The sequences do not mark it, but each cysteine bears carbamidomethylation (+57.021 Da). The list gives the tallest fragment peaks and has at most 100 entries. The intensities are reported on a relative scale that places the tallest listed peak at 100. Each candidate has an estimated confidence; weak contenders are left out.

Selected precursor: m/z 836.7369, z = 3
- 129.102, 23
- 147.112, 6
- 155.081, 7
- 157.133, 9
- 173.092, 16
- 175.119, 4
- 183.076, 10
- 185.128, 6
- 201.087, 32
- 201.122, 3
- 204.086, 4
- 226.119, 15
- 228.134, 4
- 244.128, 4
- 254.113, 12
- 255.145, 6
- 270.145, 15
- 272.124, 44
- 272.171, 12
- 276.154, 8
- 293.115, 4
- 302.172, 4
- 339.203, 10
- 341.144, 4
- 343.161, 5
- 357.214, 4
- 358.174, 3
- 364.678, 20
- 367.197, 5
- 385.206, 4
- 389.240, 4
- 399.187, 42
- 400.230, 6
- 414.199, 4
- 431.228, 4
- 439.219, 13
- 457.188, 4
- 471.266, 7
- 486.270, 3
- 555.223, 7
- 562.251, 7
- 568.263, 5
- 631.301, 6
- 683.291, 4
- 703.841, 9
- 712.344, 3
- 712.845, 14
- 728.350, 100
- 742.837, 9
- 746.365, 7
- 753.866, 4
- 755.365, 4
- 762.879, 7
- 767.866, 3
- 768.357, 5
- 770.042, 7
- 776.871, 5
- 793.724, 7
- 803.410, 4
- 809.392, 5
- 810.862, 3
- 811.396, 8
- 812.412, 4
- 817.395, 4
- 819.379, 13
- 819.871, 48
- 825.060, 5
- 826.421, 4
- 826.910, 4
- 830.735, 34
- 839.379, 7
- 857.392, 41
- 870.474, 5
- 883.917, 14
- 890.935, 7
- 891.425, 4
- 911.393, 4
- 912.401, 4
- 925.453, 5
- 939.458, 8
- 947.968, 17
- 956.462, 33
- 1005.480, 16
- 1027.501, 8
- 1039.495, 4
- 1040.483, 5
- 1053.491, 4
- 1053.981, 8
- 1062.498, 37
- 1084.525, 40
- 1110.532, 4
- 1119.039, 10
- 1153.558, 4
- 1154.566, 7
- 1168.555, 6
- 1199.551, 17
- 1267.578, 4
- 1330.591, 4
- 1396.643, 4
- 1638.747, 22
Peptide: EAALNDKKPGPGMN[Deamidated]GAVEPCAQPR
Match confidence: 0.99
Elemental formula: C104H170N32O36S2; Mass error: -0.3 ppm; Matched intensity: 75%; Bonds covered: 21 of 23; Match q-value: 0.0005; Protein match: Na(+)/H(+) exchange regulatory cofactor NHE-RF3 (Pdzk1, Q9JIL4); Observed mass: 2507.189 Da
Fragment assignments: 155.081 = internal-PG | 157.133 = internal-AL-CO | 173.092 = a2 | 175.119 = y1 | 183.076 = b2-H2O | 185.128 = internal-AL | 201.087 = b2 | 226.119 = internal-QP | 228.134 = internal-LN | 244.128 = a3 | 254.113 = b3-H2O | 255.145 = y2-NH3 | 272.124 = b3 | 272.171 = y2 | 343.161 = internal-LND | 357.214 = a4 | 358.174 = internal-NDK | 364.678 = y6²⁺ | 367.197 = b4-H2O | 385.206 = b4 | 400.230 = y3 | 414.199 = internal-ALND | 457.188 = internal-PCAQ | 471.266 = y4 | 486.270 = internal-NDKK | 555.223 = internal-PGPGMN[Deamidated] | 631.301 = y5 | 703.841 = b14-H2O²⁺ | 712.845 = b14²⁺ | 728.350 = y6 | 742.837 = y14²⁺ | 746.365 = y21³⁺ | 767.866 = b16-H2O²⁺ | 768.357 = b16-NH3²⁺ | 770.042 = y22³⁺ | 776.871 = b16²⁺ | 793.724 = y23³⁺ | 810.862 = y16-H2O²⁺ | 817.395 = b17-H2O²⁺ | 819.871 = y16²⁺ | 826.421 = b17²⁺ | 830.735 = precursor-H2O³⁺ | 839.379 = y7-H2O | 857.392 = y7 | 870.474 = b8 | 883.917 = y17²⁺ | 890.935 = b18²⁺ | 939.458 = b19²⁺ | 947.968 = y18²⁺ | 956.462 = y8 | 1005.480 = y19²⁺ | 1027.501 = y9 | 1053.491 = y20-H2O²⁺ | 1053.981 = y20-NH3²⁺ | 1062.498 = y20²⁺ | 1084.525 = y10 | 1110.532 = y21-NH3²⁺ | 1154.566 = y22²⁺ | 1199.551 = y11 | 1330.591 = y12 | 1638.747 = y16

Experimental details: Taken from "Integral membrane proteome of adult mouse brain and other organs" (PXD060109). Organism of origin: Mus musculus. Protein digestion was performed with trypsin.